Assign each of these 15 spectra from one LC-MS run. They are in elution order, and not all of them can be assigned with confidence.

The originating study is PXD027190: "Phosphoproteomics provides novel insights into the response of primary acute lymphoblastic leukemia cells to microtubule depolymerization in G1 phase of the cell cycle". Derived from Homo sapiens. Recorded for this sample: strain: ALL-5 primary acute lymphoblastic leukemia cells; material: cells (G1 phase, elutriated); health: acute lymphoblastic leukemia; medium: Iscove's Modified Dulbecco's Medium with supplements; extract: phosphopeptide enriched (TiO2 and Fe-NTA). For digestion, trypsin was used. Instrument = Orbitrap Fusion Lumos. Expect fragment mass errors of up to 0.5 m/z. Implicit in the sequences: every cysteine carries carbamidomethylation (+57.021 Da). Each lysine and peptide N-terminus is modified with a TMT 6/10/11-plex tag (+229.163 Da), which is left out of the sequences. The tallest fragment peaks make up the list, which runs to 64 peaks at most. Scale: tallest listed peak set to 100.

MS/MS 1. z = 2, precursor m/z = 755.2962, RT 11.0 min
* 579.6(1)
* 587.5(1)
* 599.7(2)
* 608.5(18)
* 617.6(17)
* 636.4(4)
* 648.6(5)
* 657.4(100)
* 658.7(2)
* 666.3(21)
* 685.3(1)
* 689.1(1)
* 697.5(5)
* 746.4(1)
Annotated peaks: no ion series assigned
Rank 1: none found
Precursor neutral mass: 1508.578 Da

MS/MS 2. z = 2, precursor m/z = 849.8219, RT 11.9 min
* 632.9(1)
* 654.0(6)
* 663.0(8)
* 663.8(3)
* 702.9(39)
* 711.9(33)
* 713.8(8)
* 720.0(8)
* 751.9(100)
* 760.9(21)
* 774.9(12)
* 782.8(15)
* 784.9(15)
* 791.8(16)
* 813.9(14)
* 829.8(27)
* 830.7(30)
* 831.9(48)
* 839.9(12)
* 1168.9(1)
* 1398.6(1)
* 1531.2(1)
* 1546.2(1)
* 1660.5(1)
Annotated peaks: no ion series assigned
Rank 1: none found
Precursor neutral mass: 1697.629 Da

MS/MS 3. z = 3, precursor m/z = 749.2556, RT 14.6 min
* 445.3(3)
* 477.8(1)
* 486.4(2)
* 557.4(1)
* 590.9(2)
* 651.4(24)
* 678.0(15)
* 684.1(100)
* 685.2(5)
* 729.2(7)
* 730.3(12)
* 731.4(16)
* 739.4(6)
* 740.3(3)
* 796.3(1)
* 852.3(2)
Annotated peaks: no ion series assigned
Rank 1: no peptide assigned
Precursor neutral mass: 2244.745 Da

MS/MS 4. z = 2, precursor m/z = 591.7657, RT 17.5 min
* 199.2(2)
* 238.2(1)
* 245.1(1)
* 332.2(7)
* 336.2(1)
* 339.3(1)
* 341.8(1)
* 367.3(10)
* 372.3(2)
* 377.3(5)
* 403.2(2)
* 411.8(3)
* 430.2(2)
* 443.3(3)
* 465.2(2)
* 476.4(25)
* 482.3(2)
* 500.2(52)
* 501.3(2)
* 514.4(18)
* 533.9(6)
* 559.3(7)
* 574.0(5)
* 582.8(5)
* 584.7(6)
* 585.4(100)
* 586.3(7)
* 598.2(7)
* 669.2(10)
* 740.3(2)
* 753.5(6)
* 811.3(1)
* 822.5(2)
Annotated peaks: no ion series assigned
Rank 1: unknown
Precursor neutral mass: 1181.517 Da

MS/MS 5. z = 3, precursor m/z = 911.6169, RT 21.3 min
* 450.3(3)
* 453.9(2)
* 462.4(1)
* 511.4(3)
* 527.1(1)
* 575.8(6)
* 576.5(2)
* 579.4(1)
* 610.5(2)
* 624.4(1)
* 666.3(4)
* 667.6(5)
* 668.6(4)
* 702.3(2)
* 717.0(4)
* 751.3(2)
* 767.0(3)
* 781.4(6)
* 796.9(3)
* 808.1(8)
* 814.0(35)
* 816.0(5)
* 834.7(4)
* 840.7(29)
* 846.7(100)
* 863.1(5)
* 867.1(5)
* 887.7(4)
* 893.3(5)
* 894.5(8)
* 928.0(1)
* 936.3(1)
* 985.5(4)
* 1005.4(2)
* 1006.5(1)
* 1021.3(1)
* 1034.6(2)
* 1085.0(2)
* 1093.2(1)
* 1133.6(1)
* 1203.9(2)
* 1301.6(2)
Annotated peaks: no ion series assigned
Rank 1: unidentified
Precursor neutral mass: 2731.829 Da

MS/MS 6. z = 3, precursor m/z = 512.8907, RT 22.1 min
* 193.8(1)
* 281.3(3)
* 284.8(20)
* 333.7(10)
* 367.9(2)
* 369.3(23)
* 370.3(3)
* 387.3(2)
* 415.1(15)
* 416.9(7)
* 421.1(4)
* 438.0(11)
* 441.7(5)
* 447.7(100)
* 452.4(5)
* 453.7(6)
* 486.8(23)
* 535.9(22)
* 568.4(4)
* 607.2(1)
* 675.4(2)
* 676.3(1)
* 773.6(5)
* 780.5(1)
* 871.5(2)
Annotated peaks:
y5²⁺	333.7
y6²⁺	369.3
b7	871.5
y5-H3PO4	568.4
y5-H3PO4²⁺	284.8
Rank 1: MSGGAS[Phospho]AT[Phospho]GPRR - outside chance / MS[Phospho]GGASAT[Phospho]GPRR - outside chance
Localization is not certain.
Precursor neutral mass: 1535.650 Da

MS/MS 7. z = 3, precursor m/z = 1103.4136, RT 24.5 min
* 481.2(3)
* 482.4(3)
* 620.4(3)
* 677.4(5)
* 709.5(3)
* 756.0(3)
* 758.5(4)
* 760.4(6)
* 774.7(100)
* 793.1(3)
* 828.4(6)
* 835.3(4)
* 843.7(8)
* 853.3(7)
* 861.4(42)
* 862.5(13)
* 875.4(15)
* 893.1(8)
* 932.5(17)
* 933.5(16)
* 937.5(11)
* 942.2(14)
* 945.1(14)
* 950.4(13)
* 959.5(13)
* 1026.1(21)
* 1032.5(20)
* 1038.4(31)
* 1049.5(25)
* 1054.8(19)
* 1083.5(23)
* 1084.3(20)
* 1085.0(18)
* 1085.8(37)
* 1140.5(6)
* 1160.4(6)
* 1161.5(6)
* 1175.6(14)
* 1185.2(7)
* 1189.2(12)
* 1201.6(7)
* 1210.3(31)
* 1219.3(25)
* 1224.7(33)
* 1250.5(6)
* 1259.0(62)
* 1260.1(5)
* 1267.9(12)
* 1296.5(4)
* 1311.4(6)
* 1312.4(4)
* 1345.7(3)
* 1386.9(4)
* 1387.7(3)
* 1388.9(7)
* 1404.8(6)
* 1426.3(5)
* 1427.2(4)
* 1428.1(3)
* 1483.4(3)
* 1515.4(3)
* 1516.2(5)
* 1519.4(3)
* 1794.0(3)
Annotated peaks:
y5	620.4
y6	677.4
y7	774.7
y8	861.4
y9	932.5
y18²⁺	1026.1
b2	482.4
b4	760.4
b5	875.4
b10	1515.4
b10²⁺	758.5
b13²⁺	942.2
b17²⁺	1189.2
y20-H3PO4²⁺	1085.0
b8-H3PO4	1160.4
b10-H3PO4²⁺	709.5
b11-H3PO4²⁺	793.1
b12-H3PO4²⁺	828.4
b13-H3PO4²⁺	893.1
b14-H3PO4²⁺	950.4
b18-H3PO4²⁺	1175.6
b19-H3PO4²⁺	1219.3
b19-H2O²⁺	1259.0
y11 or b18²⁺	1224.7
b19²⁺ or b20-H3PO4²⁺	1267.9
y8 M+1	862.5
Rank 1: HDYDDS[Phospho]SEEQS[Phospho]AEDSYEASPGSETQR - uncertain / HDYDDSS[Phospho]EEQS[Phospho]AEDSYEASPGSETQR - uncertain
Localization is not certain.
Precursor neutral mass: 3307.219 Da

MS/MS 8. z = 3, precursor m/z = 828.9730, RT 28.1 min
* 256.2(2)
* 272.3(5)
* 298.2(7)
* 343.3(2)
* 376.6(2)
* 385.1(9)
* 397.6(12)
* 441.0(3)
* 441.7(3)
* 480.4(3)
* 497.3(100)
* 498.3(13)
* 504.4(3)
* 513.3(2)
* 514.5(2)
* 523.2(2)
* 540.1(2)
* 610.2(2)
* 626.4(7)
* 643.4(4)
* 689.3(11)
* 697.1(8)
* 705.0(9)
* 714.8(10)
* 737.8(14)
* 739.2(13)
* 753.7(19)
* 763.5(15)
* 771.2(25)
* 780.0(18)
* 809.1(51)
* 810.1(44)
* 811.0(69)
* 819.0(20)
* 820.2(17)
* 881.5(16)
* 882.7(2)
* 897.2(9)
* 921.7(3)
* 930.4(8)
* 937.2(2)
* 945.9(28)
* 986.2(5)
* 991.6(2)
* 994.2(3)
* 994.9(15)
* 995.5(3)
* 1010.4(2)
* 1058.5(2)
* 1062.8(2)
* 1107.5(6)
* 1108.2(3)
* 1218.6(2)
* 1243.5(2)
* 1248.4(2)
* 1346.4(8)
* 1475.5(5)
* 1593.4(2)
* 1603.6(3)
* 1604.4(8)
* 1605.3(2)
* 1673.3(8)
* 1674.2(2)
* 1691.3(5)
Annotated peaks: no ion series assigned
Rank 1: unknown
Precursor neutral mass: 2483.897 Da

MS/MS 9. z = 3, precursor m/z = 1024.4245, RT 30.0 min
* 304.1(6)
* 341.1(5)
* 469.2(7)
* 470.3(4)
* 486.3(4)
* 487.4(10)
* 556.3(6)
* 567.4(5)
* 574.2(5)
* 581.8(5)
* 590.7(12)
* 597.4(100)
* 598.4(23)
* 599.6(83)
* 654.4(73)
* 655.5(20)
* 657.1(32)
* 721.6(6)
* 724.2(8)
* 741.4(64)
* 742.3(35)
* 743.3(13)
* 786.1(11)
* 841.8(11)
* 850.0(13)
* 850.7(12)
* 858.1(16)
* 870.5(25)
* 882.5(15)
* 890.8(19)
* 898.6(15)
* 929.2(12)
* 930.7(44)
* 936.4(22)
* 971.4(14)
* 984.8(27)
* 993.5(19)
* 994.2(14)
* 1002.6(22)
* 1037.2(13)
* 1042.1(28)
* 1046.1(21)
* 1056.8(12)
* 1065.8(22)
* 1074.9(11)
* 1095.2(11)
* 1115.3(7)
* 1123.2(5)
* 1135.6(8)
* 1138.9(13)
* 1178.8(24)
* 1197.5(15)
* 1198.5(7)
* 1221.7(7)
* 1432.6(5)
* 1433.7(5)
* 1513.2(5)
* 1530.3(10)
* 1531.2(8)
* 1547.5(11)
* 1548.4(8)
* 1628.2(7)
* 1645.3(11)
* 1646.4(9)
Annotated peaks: no ion series assigned
Rank 1: unidentified
Precursor neutral mass: 3070.252 Da

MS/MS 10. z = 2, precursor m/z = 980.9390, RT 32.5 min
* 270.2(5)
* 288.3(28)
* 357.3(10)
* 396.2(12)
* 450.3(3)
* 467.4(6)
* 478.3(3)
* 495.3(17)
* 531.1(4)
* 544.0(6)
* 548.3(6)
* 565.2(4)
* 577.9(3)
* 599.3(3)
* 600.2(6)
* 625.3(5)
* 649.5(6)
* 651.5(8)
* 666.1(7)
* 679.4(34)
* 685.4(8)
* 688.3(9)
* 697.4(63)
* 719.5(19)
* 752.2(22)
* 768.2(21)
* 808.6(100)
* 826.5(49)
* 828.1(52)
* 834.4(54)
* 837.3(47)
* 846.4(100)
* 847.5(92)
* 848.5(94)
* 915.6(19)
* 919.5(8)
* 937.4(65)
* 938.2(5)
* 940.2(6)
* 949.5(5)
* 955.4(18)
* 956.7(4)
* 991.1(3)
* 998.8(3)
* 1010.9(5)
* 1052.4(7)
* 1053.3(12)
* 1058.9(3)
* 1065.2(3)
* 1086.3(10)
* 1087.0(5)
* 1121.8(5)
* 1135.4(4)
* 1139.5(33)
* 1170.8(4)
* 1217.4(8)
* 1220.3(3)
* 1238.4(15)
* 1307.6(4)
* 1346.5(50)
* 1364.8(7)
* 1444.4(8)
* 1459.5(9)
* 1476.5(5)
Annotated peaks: no ion series assigned
Rank 1: none found
Precursor neutral mass: 1959.863 Da

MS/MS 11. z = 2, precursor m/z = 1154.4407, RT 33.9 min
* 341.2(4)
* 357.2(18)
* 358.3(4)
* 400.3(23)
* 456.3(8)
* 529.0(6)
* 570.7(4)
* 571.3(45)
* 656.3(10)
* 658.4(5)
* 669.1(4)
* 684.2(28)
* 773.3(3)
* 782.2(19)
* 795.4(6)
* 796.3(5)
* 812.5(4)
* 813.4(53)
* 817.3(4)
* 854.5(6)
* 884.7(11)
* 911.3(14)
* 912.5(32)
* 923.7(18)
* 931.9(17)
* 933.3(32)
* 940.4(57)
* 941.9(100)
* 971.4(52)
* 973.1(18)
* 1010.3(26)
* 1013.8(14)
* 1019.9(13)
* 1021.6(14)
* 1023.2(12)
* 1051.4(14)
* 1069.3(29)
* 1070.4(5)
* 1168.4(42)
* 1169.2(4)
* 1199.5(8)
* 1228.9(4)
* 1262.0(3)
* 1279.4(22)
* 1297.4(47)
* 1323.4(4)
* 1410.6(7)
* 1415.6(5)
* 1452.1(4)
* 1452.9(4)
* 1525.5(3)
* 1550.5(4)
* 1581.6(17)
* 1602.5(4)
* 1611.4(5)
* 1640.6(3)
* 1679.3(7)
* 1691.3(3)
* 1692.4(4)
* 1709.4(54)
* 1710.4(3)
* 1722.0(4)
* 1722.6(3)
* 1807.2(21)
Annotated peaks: no ion series assigned
Rank 1: unknown
Precursor neutral mass: 2306.867 Da

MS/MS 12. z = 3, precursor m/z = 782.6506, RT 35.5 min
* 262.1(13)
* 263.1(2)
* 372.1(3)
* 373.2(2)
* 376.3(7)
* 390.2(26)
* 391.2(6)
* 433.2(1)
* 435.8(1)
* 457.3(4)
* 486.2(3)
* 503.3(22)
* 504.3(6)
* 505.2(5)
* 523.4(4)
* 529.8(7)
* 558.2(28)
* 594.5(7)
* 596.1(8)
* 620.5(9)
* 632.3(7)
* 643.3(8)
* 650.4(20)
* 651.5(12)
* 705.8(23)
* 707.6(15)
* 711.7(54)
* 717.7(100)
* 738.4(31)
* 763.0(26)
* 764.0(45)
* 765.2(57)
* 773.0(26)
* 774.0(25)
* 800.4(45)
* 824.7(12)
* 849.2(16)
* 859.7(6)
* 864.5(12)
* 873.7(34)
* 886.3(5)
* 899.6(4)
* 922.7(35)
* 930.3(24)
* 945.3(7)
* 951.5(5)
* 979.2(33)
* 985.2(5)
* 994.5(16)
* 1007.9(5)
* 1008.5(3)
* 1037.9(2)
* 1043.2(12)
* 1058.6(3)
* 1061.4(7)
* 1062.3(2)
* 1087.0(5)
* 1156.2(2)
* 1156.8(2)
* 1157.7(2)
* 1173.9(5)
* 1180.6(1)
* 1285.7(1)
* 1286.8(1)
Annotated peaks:
y2	262.1
y3	390.2
y4	503.3
y5	650.4
y8	1061.4
y9²⁺	596.1
y12²⁺	765.2
y16²⁺	945.3
b2	457.3
b10²⁺	643.3
b14²⁺	922.7
b15²⁺	979.2
b16²⁺	1043.2
y4-NH3	486.2
y5-H2O	632.3
b7-H3PO4	886.3
b9-H3PO4	1058.6
b9-H3PO4²⁺	529.8
b10-H3PO4²⁺	594.5
b11-H2O²⁺	717.7
b14-H3PO4²⁺	873.7
b15-H3PO4²⁺	930.3
b13²⁺ or y14-H2O²⁺	849.2
y3 M+1	391.2
y4 M+1	504.3
y8 M+1	1062.3
Rank 1: INSSGES[Phospho]GDES[Phospho]DEFLQSR - uncertain / INSS[Phospho]GESGDES[Phospho]DEFLQSR - outside chance / INS[Phospho]SGESGDES[Phospho]DEFLQSR - outside chance
Localization is not certain.
Precursor neutral mass: 2344.930 Da

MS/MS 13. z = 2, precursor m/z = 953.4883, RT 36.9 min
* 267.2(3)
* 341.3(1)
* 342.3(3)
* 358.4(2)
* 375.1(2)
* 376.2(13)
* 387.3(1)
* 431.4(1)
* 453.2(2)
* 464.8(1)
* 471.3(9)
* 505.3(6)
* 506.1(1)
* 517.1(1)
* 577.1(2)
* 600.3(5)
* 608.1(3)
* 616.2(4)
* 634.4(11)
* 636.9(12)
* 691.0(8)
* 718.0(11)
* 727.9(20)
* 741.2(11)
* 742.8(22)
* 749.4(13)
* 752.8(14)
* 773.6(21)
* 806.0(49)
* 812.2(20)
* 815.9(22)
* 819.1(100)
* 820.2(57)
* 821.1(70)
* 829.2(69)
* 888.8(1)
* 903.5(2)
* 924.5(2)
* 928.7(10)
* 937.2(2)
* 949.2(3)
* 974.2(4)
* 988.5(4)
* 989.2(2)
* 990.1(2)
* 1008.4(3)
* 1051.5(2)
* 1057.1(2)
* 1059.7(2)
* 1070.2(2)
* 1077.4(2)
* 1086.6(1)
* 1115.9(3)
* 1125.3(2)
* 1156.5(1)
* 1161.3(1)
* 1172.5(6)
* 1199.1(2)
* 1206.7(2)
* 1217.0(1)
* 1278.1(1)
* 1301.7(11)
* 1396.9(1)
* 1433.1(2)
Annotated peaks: no ion series assigned
Rank 1: none found
Precursor neutral mass: 1904.962 Da

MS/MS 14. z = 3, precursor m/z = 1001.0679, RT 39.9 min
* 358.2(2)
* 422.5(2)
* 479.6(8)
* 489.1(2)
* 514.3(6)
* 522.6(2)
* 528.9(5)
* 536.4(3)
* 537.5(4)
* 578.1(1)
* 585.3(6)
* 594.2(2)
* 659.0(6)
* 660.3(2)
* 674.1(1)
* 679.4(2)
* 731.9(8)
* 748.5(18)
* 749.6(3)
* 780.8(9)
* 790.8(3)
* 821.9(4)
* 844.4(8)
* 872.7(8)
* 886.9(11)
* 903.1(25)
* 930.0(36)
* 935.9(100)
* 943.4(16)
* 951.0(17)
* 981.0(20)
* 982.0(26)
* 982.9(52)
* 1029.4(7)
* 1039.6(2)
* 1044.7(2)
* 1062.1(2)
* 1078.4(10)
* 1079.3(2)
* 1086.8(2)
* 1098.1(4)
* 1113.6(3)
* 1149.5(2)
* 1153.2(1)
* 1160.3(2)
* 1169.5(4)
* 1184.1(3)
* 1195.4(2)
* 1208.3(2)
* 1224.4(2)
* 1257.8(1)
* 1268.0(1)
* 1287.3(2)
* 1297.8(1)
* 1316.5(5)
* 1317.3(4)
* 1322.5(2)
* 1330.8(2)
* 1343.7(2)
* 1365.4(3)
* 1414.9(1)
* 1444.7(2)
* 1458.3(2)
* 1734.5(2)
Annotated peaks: no ion series assigned
Rank 1: no confident match
Precursor neutral mass: 3000.182 Da

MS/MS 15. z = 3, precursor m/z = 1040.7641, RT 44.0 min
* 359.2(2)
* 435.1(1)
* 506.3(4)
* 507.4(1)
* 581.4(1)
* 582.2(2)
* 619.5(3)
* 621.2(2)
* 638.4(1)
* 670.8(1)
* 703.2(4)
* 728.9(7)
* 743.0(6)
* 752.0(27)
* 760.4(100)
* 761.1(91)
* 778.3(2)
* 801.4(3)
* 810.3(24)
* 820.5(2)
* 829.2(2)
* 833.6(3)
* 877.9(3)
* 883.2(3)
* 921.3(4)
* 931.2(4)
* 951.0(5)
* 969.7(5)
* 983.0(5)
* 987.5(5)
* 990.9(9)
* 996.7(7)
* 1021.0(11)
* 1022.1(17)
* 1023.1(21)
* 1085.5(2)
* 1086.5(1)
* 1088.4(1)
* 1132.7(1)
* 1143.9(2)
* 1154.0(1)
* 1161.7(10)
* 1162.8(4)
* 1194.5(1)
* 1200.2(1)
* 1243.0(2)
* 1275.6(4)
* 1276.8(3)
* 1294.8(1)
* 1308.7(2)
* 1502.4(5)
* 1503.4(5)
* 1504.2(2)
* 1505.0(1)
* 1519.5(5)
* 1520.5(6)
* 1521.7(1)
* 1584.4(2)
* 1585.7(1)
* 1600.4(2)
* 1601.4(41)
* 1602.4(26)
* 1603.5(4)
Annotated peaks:
y4	506.3
y5	619.5
y7	833.6
y11	1161.7
y12	1275.6
y14	1519.5
y14²⁺	760.4
y15²⁺	810.3
b10	1502.4
b11	1601.4
b11-H3PO4	1503.4
b14-H3PO4²⁺	931.2
y4 M+1	507.4
y11 M+1	1162.8
y12 M+1	1276.8
b11 M+1	1602.4
Rank 1: S[Phospho]DSTNS[Phospho]EDNYVPM[Oxidation]NPGSSTLLAMER - outside chance / SDS[Phospho]TNS[Phospho]EDNYVPM[Oxidation]NPGSSTLLAMER - outside chance / S[Phospho]DS[Phospho]TNSEDNYVPM[Oxidation]NPGSSTLLAMER - outside chance / SDST[Phospho]NS[Phospho]EDNYVPM[Oxidation]NPGSSTLLAMER - outside chance
Localization is not certain.
Precursor neutral mass: 3119.270 Da